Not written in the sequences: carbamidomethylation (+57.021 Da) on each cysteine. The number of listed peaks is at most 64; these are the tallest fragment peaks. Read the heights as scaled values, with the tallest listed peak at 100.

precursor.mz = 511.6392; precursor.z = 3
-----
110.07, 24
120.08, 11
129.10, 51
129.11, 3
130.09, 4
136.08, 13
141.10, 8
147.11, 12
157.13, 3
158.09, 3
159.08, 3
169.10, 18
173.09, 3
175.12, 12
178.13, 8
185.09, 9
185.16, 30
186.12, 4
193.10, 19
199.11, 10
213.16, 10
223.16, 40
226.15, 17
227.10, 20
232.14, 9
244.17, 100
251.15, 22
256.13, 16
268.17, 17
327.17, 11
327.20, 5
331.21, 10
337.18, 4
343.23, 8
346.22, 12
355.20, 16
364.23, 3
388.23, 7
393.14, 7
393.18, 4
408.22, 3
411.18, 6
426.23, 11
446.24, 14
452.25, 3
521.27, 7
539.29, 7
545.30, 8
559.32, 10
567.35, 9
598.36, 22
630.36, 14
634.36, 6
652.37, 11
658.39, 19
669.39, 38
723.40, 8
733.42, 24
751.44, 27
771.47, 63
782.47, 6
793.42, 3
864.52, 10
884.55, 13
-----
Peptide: VIKPEPSLASPAVPK
Confidence in the match: confident
Modifications: none | Precursor error: -1.0 ppm | Share of listed intensity explained: 48% | Cleavages seen: 8 of 14 | Source protein: Arf-GAP domain-containing protein (BJF96_g3403, A0A2J8D7M0) | Neutral mass: 1531.896 Da
Fragment annotation: y1 = 147.11 | y2 = 244.17 | y3 = 343.23 | y6 = 598.36 | y7 = 669.39 | y8 = 782.47 | b2 = 213.16 | b5 = 567.35 | b7 = 751.44 | b8 = 864.52 | y1-H2O = 129.10 | y1-NH3 = 130.09 | y2-H2O = 226.15 | y7-NH3 = 652.37 | b7-H2O = 733.42 | a2 = 185.16 | int(ASP) = 256.13 | int(PAV) = 268.17 | int(ASPA) = 327.17 | int(KPE) = 355.20 | int(PEPS) = 411.18

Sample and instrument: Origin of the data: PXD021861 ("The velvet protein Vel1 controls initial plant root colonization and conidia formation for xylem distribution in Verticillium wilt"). The sample was prepared from Verticillium dahliae JR2. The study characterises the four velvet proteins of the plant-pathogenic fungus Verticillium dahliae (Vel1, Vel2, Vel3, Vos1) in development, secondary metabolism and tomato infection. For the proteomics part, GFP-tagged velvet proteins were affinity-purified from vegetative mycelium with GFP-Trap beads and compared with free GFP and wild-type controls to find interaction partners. Sample details: strain: JR2; material: mycelium; medium: potato dextrose medium; time: 72 h growth; extract: GFP-Trap affinity pull-down. Enzyme: trypsin. The instrument used was Q Exactive HF. Peaks come from MaxQuant's processed lists, in which most multiply charged fragments are given as 1+.